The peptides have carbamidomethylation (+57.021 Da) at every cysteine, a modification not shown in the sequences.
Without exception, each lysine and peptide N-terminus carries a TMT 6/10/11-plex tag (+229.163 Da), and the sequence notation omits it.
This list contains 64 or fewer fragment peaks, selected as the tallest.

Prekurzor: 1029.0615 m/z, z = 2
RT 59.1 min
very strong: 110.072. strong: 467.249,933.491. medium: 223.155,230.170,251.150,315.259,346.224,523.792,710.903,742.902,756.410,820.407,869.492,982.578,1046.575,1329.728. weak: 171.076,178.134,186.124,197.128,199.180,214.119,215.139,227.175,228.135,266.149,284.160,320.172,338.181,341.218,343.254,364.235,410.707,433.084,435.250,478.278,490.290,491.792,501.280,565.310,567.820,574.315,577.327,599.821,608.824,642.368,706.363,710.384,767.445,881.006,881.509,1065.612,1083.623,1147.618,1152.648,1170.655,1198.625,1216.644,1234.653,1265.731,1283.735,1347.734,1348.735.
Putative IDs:
* IM[Oxidation]SENLLTSIHILNVD 99%
Modifications: oxidation on M2 | Elemental formula: C87[13C]4H154N21[15N]O29S | Intensity explained: 71% | Bonds covered: 11 of 15 | Protein match: Titin (Ttn, A2ASS6) | Protein positions: 8335-8350 | Specificity: one end was not made by the enzyme | Order taken from the database: I12-D16
Fragment assignments:
* 110.072 = imm H
* 933.491 = b6
* 230.170 = whole tag
* 251.150 = internal IH
* 820.407 = b5
* 223.155 = internal IH-CO
* 869.492 = b6-CH4SO
* 315.259 = a1
* 756.410 = b5-CH4SO
* 742.902 = b11^2+
* 1329.728 = b10-H2O
* 982.578 = b7-CH4SO
* 1046.575 = b7
* 1216.644 = b9-H2O
* 343.254 = b1
* 1234.653 = b9
* 364.235 = internal IHI
* 478.278 = internal HILN
* 228.135 = internal NL
* 642.368 = b4-CH4SO
* 1348.735 = b10 isotope
* 706.363 = b4
* 1083.623 = b8-CH4SO
* 1147.618 = b8
* 490.290 = b2
* 1347.734 = b10
* 341.218 = internal NLL
* 338.181 = internal SIH
* 577.327 = b3
* 320.172 = internal SIH-H2O
* 1170.655 = b9-CH4SO
* 186.124 = internal NV-CO
* 199.180 = internal LL-CO
* 710.384 = y6
* 197.128 = internal LT-H2O
* 214.119 = internal NV
* 215.139 = internal LT
* 1283.735 = b10-CH4SO
* 227.175 = internal LL

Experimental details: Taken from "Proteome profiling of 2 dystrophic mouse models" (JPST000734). The material is from Mus musculus. Experimental condition: strain: C57BL/6 background; material: tibialis anterior muscle; health: mixed: healthy and Duchenne muscular dystrophy models; multiplexed genotypes: wild type, mdx, mdx52 (3 mice each); fraction: IEF fraction 53. Proteins were cut into peptides with trypsin. Spectra were recorded on Q Exactive using HCD fragmentation.